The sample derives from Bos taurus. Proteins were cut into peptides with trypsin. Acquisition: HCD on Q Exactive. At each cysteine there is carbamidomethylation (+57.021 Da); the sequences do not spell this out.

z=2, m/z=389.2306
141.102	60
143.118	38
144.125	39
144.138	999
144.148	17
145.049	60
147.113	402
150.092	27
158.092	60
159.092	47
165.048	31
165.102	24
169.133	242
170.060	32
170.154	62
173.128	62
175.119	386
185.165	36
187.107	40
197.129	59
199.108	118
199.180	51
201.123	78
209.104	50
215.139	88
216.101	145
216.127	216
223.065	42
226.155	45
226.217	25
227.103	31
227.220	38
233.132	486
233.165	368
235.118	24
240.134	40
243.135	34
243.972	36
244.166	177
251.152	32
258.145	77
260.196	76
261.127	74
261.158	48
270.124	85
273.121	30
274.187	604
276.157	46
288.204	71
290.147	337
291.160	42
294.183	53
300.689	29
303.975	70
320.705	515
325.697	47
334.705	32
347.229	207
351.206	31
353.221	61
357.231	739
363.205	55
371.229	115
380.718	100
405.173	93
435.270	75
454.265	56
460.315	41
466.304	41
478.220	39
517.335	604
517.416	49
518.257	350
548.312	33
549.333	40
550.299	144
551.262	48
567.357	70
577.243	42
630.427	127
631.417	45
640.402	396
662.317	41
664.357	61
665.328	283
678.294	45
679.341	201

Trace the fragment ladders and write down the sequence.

At charge 2+, a precursor m/z of 389.2306 gives a neutral mass of 776.447 Da.

In the y series, reading runs from the C-terminus and begins at water plus a proton (19.018):
y1 147.113: +128.095 = K
y2 260.196: +113.083 = L/I
y3 347.229: +87.033 = S
y4 460.315: +113.086 = L/I
y5 517.335: +57.020 = G
y6 630.427: +113.092 = L/I
Between the last y ion and the whole peptide (MH+): 147.03 = M(+15.99)

b series, N-terminal residue first, counted from a proton (1.007):
b2 261.127: +260.120 = a gap consistent with L/I + M(+15.99), or P + Y
b? 518.257: +257.130 = a gap consistent with A + W, or E + K, or R + T
Going from the last b ion to the whole peptide (MH+ minus water): 241.19 = a gap consistent with K + L/I

Peptide match M[+15.9949]LGISIK; calc. mass 776.447 Da. Telling L from I takes more than these masses.

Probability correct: 0.99
Assigned peaks: 147.11: y(1) +K; 260.20: y(2) +I; 347.23: y(3) +S; 460.32: y(4) +I; 517.34: y(5) +G; 630.43: y(6) +L; 261.13: b(2) +M[+15.9949]L; 518.26: b(5) +GIS; 197.13: b(2)-CH4SO; 454.27: b(5)-CH4SO; 233.13: a(2); 357.23: prec-CH4SO^2; 380.72: prec-NH3^2; 240.13: internal-GIS-H2O; 258.15: internal-GIS; 371.23: internal-LGIS